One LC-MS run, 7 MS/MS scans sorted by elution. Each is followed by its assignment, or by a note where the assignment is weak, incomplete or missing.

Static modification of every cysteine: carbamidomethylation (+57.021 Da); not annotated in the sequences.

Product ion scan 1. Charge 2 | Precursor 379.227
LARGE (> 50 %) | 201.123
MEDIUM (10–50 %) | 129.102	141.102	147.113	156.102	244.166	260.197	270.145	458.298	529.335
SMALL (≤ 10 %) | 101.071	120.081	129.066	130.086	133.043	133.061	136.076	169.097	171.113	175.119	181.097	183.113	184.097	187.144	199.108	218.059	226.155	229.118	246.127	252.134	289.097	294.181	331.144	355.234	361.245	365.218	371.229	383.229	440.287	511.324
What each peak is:
147.113  y(1) +K
260.197  y(2) +L
361.245  y(3) +T
458.298  y(4) +P
529.335  y(5) +A
229.118  b(2) +DI
129.102  y(1)-H2O
130.086  y(1)-NH3
440.287  y(4)-H2O
511.324  y(5)-H2O
201.123  a(2)
141.102  internal AP-CO
169.097  internal AP
171.113  internal PT-CO
181.097  internal PT-H2O
199.108  internal PT
252.134  internal APT-H2O
270.145  internal APT
383.229  internal IAPT
Matches:
1. DIAPTLK (90%)
Formula: C34H60N8O11; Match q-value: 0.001; Taxon: Equus caballus

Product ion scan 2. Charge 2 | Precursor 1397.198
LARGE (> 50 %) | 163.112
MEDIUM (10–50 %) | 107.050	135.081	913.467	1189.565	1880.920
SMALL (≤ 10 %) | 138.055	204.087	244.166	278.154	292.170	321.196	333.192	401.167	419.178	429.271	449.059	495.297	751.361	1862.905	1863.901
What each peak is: none
Matches: unassigned

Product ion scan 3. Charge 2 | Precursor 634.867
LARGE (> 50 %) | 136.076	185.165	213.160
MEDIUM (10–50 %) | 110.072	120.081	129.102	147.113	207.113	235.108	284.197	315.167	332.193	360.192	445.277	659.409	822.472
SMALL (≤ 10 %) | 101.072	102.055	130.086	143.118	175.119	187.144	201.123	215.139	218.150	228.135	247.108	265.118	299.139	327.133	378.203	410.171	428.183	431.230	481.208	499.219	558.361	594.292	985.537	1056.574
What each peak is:
147.113  y(1) +K
218.150  y(2) +A
332.193  y(3) +N
445.277  y(4) +I
558.361  y(5) +L
659.409  y(6) +T
822.472  y(7) +Y
985.537  y(8) +Y
1056.574  y(9) +A
213.160  b(2) +LV
284.197  b(3) +A
129.102  y(1)-H2O
130.086  y(1)-NH3
201.123  y(2)-NH3
315.167  y(3)-NH3
185.165  a(2)
187.144  internal TL-CO
207.113  internal AY-CO
215.139  internal TL
228.135  internal IN
235.108  internal AY
247.108  internal YT-H2O
265.118  internal YT
299.139  internal YY-CO
327.133  internal YY
360.192  internal YTL-H2O
378.203  internal YTL
410.171  internal YYT-H2O
428.183  internal YYT
499.219  internal AYYT
136.076  Y immonium
Matches:
1. LVAYYTLINAK (99%)
Formula: C61H97N13O16; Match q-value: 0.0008

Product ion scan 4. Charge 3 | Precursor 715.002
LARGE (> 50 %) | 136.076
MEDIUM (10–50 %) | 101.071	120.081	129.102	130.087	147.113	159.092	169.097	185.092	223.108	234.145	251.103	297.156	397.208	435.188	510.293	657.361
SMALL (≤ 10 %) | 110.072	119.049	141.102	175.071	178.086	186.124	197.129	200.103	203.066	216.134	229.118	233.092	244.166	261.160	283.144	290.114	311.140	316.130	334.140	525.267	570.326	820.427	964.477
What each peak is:
147.113  y(1) +K
234.145  y(2) +S
397.208  y(3) +Y
510.293  y(4) +L
657.361  y(5) +F
820.427  y(6) +Y
964.477  y(8) +GS
251.103  b(2) +YS
129.102  y(1)-H2O
130.087  y(1)-NH3
216.134  y(2)-H2O
233.092  b(2)-H2O
334.140  b(3)-H2O
435.188  b(4)-H2O
223.108  a(2)
141.102  internal PA-CO
169.097  internal PA
175.071  internal DS-CO
200.103  internal AQ
203.066  internal DS
229.118  internal LD
261.160  internal FL
283.144  internal YF-CO
297.156  internal PAQ
311.140  internal YF
525.267  internal PAQLD
101.071  Q immonium
120.081  F immonium
136.076  Y immonium
Matches:
1. YSTTPAQLDSDGSYFLYSK (90%)
Formula: C97H139N21O34; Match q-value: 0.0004

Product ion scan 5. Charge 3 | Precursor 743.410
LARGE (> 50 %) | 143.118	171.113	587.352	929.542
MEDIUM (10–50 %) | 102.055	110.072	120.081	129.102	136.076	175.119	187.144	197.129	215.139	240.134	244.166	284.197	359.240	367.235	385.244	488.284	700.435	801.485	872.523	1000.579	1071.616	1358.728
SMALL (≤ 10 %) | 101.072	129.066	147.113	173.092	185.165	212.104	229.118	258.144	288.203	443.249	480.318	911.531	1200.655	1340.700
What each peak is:
175.119  y(1) +R
288.203  y(2) +I
359.240  y(3) +A
488.284  y(4) +E
587.352  y(5) +V
700.435  y(6) +I
801.485  y(7) +T
872.523  y(8) +A
929.542  y(9) +G
1000.579  y(10) +A
1071.616  y(11) +A
1200.655  y(12) +E
1358.728  y(14) +GT
171.113  b(2) +AV
284.197  b(3) +L
385.244  b(4) +T
911.531  y(9)-H2O
367.235  b(4)-H2O
480.318  b(5)-H2O
143.118  a(2)
101.072  internal AG-CO
129.066  internal AG
173.092  internal AT
187.144  internal LT-CO
197.129  internal LT-H2O
215.139  internal LT
229.118  internal ID
240.134  internal EK-H2O
258.144  internal EK
443.249  internal LTID
102.055  E immonium
Matches:
1. AVLTIDEKGTEAAGATIVEAIR (99%)
Formula: C96H166N26O34; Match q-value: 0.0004; Taxon: Equus caballus

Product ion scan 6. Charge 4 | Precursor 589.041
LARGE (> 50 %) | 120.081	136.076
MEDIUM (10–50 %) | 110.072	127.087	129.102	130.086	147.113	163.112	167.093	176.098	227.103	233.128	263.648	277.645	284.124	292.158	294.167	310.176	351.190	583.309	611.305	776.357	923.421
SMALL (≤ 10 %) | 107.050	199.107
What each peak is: none
Matches: unidentified

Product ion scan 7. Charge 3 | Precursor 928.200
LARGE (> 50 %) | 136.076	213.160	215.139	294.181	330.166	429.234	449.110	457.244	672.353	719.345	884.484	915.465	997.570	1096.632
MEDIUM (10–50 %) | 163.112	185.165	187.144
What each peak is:
294.181  y(2) +FK
457.244  y(3) +Y
884.484  y(7)
997.570  y(8) +L
1096.632  y(9) +V
215.139  b(2) +IT
330.166  b(3) +D
429.234  b(4) +V
187.144  a(2)
185.165  internal VI-CO
213.160  internal VI
136.076  Y immonium
Matches:
1. ITDVIPHGAINELTVLVLVNTIYFK (90%)
Formula: C131H212N30O36; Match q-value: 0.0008; Taxon: Equus caballus

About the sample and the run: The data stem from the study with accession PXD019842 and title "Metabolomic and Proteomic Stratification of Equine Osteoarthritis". The sample is from Equus caballus. Sample details: material: synovial fluid; extract: native (no depletion). enzyme=trypsin. Mass spectrometer: Q Exactive.